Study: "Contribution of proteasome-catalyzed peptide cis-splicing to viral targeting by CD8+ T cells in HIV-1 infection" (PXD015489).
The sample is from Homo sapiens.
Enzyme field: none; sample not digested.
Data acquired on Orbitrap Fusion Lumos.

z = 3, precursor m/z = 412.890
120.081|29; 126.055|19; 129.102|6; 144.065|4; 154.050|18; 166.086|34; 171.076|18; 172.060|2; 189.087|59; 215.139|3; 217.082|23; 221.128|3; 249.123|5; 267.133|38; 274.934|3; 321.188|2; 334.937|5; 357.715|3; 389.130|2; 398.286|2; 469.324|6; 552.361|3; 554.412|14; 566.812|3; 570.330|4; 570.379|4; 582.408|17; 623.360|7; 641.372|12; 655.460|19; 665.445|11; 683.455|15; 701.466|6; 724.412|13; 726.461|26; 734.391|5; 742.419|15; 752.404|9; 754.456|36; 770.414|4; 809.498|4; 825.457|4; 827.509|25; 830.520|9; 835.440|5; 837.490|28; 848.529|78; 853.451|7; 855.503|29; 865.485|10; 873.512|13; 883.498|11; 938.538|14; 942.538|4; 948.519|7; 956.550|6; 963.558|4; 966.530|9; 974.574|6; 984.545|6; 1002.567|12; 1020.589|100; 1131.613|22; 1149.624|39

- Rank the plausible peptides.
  {"SEGDLRKAITF": "99%"}

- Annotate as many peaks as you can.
    1020.589 y9+
  848.529 y7+
  189.087 a2+
  1149.624 y10+
  267.133 y2+
  166.086 y1+
  120.081 immonium F
  217.082 b2+
  1131.613 y10-H2O+
  1002.567 y9-H2O+
  830.520 y7-H2O+
  469.324 internal LRKA
  249.123 y2-H2O+
  963.558 y8+
  215.139 internal IT
  389.130 b4+
  398.286 internal LRK

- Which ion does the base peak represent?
  The ion at m/z 1020.589 is y9+, corresponding to the last 9 residues (GDLRKAITF), charge 1+.

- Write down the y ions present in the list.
  y1, y2, y7, y8, y9 and y10.

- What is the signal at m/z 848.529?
  The peak at m/z 848.529 belongs to y7+, i.e. the last 7 residues (LRKAITF), charge 1+.